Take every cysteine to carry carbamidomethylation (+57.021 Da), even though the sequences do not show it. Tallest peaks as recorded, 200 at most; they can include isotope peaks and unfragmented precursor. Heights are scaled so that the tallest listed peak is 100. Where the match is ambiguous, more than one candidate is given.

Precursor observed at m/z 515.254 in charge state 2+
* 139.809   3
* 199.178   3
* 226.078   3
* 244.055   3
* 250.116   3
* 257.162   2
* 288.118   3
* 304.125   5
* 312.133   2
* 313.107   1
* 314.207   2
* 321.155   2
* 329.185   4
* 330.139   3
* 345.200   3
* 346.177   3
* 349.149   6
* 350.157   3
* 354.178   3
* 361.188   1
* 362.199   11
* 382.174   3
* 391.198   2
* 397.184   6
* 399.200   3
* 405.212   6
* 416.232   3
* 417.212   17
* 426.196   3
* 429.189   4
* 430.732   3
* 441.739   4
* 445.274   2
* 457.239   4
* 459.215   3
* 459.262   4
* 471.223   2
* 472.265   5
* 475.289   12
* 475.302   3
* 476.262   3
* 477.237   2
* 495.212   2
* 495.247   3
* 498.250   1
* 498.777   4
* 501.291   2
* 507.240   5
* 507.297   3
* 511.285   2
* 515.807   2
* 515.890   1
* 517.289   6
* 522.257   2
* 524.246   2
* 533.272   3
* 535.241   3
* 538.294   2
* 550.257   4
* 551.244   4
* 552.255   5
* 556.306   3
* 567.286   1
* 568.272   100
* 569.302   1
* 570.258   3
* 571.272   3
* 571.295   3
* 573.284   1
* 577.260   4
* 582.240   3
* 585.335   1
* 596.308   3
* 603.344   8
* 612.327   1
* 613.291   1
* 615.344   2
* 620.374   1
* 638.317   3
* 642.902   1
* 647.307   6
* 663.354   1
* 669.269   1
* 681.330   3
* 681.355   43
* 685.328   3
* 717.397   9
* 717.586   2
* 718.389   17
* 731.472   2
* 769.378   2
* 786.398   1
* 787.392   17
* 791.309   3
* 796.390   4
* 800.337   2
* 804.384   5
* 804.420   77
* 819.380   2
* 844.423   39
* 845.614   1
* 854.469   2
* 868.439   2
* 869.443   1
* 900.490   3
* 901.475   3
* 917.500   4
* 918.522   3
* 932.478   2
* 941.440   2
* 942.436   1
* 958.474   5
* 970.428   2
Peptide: ANYIYTER, near certain, 99%
Modified residues: none; Molecular formula: C46H68N12O15; Calculated mass: 1028.4927 Da; Share of listed intensity explained: 34%; Residues the ladder does not order: T6-R8
Interpreted peaks: 321.155 [a3] | 349.149 [b3] | 391.198 [int. NYI] | 405.212 [y3] | 471.223 [y7-NH3 2+] | 550.257 [y4-H2O] | 551.244 [y4-NH3] | 568.272 [y4] | 663.354 [y5-H2O] | 681.355 [y5] | 844.423 [y6] | 941.440 [y7-NH3] | 942.436 [y7-NH3 M+1] | 958.474 [y7]
Probable co-eluting peptide: LLSNQLSQK [z=2] - 314.207 [b3] | 475.289 [y4] | 556.306 [b5] | 603.344 [y5] | 804.420 [y7] | 917.500 [y8]

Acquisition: This sample is of Flavobacterium johnsoniae origin. Conditions of this sample: medium: CYE medium. Protease used: trypsin. The peptides were measured on timsTOF Pro.